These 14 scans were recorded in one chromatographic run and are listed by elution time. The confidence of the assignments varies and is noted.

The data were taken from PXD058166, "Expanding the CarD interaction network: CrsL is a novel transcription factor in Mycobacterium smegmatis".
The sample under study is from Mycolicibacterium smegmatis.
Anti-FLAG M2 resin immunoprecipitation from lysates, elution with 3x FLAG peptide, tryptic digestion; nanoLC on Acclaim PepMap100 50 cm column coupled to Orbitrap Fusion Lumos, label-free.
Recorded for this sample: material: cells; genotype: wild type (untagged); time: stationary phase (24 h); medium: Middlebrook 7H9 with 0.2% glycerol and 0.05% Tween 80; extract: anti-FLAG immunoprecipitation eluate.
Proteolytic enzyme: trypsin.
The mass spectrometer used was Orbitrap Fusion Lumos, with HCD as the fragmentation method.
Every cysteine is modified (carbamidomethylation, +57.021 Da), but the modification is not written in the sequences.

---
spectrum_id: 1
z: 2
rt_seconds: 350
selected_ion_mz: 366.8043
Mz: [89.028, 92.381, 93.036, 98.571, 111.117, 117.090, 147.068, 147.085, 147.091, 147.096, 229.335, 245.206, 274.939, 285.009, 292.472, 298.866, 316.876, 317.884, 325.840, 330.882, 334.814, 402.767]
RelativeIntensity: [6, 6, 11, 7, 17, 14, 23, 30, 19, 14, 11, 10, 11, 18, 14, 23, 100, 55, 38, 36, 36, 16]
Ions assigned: -
Best candidate: no confident match

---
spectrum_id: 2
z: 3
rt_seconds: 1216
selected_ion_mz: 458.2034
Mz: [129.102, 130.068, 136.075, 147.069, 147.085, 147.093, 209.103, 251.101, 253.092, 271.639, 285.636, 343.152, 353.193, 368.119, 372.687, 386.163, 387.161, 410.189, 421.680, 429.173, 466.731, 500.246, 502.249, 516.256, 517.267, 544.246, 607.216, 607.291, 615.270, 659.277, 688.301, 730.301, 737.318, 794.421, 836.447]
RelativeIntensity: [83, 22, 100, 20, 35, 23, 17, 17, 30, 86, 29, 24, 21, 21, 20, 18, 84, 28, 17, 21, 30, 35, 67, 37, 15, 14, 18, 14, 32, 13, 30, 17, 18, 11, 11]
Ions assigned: 387.16 -> b3, 500.25 -> b4, 615.27 -> b5, 730.30 -> b6
Best candidate: RDDLDDDSAHLT (fair)

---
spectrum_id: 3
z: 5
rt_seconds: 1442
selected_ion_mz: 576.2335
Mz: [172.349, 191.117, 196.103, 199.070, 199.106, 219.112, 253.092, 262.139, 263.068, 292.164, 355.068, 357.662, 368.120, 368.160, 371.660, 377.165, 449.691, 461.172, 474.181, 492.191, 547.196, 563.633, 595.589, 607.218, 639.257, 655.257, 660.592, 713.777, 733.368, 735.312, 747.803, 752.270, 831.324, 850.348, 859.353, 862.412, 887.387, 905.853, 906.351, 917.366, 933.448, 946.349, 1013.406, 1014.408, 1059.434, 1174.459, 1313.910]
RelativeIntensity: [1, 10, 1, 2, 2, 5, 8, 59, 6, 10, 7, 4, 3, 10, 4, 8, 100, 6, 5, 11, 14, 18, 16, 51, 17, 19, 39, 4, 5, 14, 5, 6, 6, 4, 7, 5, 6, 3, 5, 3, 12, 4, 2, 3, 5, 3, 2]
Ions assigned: -
Best candidate: unknown

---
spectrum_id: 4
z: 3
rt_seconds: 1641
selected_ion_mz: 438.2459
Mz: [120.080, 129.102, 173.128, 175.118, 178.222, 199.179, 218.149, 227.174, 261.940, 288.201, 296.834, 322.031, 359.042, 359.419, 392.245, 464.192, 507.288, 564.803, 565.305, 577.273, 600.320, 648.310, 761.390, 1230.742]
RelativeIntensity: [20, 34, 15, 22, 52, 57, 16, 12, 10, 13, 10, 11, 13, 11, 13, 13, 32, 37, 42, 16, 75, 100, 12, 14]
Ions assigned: 175.12 -> y1, 288.20 -> y2, 392.25 -> y6++, 507.29 -> y8++, 564.80 -> y9++, 565.31 -> y9++ isotope, 600.32 -> y10++
Best candidate: IADTEIPRELR (firm)
Chemical formula: C56H97N17O19
Explained intensity: 36%
Bond coverage: 6 of 10

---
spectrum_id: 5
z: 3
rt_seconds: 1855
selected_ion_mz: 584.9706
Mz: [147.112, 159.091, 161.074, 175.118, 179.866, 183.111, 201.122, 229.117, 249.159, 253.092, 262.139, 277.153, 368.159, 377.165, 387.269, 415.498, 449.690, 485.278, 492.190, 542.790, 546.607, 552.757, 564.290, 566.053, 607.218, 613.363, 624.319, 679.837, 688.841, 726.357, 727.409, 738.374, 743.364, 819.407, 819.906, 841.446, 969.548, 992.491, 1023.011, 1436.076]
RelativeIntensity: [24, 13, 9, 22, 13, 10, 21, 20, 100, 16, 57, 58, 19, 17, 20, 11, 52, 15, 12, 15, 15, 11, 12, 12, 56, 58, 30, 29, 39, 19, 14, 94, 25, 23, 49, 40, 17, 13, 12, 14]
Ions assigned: -
Best candidate: unknown

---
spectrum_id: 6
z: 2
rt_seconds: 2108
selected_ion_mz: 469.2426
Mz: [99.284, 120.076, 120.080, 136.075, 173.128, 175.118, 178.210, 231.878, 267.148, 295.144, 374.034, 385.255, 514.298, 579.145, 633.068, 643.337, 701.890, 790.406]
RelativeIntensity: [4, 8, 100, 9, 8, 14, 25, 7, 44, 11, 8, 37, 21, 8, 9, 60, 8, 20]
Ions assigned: 120.08 -> imm. F, 175.12 -> y1, 267.15 -> a2, 295.14 -> b2, 385.26 -> y3, 514.30 -> y4, 643.34 -> y5, 790.41 -> y6
Best candidate: FFEEPLR (good)
Chemical formula: C45H64N10O12
Explained intensity: 77%
Bond coverage: 5 of 6

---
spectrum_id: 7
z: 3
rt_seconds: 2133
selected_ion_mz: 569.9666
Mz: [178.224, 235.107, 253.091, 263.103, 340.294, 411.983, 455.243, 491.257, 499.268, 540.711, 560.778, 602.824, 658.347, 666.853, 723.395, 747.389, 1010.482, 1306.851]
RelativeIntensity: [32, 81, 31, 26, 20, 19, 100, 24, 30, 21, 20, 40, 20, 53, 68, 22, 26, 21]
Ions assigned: 235.11 -> a2, 263.10 -> b2, 602.82 -> y11++, 658.35 -> y12-NH3++, 666.85 -> y12++, 723.40 -> y13++
Best candidate: DFLQNPSRYQALGAK (tentative)

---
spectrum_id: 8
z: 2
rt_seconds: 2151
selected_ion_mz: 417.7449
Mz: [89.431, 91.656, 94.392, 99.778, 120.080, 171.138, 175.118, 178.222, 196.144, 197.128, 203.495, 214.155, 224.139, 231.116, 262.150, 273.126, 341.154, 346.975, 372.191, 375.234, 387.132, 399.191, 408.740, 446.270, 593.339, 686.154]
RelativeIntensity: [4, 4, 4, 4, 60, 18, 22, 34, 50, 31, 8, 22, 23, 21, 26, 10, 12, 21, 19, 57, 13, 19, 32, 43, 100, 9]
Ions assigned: 120.08 -> imm. F, 175.12 -> y1, 214.16 -> a2, 224.14 -> b2-H2O, 262.15 -> y2, 372.19 -> b3-NH3, 375.23 -> y3, 408.74 -> precursor-H2O++, 446.27 -> y4, 593.34 -> y5
Best candidate: QLFALSR (good)
Chemical formula: C38H63N11O10
Explained intensity: 61%
Bond coverage: 5 of 6

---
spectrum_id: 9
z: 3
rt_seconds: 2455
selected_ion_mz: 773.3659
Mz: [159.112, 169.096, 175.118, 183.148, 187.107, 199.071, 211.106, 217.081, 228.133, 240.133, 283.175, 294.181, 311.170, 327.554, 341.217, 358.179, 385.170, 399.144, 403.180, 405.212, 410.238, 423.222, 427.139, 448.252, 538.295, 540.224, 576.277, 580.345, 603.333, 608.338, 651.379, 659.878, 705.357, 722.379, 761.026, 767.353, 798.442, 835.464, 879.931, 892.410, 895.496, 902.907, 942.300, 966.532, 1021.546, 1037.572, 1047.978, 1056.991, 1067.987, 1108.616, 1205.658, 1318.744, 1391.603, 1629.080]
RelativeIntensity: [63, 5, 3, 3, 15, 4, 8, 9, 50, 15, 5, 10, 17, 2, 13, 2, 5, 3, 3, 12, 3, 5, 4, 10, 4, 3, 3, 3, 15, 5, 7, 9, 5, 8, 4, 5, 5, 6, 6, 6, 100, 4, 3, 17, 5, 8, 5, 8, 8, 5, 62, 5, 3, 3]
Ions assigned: -
Best candidate: no confident match
A peptide near this m/z would explain some peaks: VQLPAAAPGPVQELR/2 at m/z 773.44, with 175.12 -> y1, 228.13 -> b2, 341.22 -> b3, 580.35 -> b6, 651.38 -> b7, 798.44 -> y7, 895.50 -> y8, 966.53 -> y9, 1037.57 -> y10, 1108.62 -> y11, 1205.66 -> y12, 1318.74 -> y13

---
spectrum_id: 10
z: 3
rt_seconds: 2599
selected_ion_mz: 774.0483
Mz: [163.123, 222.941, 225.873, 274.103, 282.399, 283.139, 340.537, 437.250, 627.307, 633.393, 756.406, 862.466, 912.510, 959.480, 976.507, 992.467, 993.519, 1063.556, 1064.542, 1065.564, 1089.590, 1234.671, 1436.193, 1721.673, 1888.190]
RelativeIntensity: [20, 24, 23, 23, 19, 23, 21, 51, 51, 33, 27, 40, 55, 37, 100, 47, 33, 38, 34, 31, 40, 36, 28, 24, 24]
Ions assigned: -
Best candidate: no reliable match

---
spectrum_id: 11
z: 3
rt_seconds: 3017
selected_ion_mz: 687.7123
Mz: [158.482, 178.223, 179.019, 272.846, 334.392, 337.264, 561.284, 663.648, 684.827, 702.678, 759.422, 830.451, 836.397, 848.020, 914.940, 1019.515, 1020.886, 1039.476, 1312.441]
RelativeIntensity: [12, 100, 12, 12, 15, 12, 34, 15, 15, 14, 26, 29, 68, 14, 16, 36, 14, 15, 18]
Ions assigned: 561.28 -> y5, 759.42 -> y7, 830.45 -> y8, 1019.52 -> b9
Best candidate: YRDELTAVAIVAVVPTESK (tentative)

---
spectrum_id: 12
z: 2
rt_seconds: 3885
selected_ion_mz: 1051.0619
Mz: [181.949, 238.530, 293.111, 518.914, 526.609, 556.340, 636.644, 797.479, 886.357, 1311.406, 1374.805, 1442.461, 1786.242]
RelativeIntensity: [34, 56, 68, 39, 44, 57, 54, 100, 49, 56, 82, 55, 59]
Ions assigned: 293.11 -> b2, 556.34 -> y6, 797.48 -> y9, 1374.81 -> y16
Best candidate: EYFVGMPAPAGAIGAIGPLAAK (tentative)

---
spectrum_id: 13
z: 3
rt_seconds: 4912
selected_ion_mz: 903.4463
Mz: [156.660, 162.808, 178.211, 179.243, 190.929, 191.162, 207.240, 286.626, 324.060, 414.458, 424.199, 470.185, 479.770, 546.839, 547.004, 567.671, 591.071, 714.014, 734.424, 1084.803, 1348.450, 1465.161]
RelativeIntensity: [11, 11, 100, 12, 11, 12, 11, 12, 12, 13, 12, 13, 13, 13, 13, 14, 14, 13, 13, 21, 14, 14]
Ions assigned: -
Best candidate: none found

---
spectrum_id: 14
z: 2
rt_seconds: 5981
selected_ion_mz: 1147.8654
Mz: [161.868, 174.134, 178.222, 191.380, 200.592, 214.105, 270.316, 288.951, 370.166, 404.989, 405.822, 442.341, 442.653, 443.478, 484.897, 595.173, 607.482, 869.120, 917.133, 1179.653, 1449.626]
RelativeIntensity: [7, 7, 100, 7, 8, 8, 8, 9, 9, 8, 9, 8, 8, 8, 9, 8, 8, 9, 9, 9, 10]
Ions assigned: -
Best candidate: no confident match